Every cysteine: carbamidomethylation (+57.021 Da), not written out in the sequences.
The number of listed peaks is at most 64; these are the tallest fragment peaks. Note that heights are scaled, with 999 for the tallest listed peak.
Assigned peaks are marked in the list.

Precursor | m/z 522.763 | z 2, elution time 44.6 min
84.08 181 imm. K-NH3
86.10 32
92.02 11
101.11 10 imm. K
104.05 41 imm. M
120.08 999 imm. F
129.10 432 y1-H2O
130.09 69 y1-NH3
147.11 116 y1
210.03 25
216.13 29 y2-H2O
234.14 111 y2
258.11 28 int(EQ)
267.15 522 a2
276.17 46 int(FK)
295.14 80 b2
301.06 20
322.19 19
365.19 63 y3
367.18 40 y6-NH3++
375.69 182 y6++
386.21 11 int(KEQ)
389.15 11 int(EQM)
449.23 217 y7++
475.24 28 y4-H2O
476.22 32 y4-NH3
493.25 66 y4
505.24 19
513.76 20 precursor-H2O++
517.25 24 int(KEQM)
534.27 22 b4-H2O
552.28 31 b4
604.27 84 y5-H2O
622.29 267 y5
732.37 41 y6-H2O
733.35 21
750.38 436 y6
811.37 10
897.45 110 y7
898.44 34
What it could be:
1) FFKEQMSK: 99%
Explained intensity: 96%
Bond coverage: 7 of 7
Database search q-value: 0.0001
Neutral mass: 1043.511 Da
Order not fixed by the main ion series: none

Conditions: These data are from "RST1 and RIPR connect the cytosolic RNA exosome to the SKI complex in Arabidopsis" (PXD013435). Species of origin: Arabidopsis thaliana. Co-immunoprecipitation proteomics in Arabidopsis flower buds to identify partners of the cytosolic RNA exosome. GFP-tagged RST1, RIPR, RRP41, RRP45B/CER7 and RRP45A were used as baits, compared with control IPs (wild type or free GFP with anti-GFP antibodies, and anti-HA IPs). Conditions of this sample: strain: Col-0; material: flower buds. Protease: trypsin. Acquired on Q Exactive.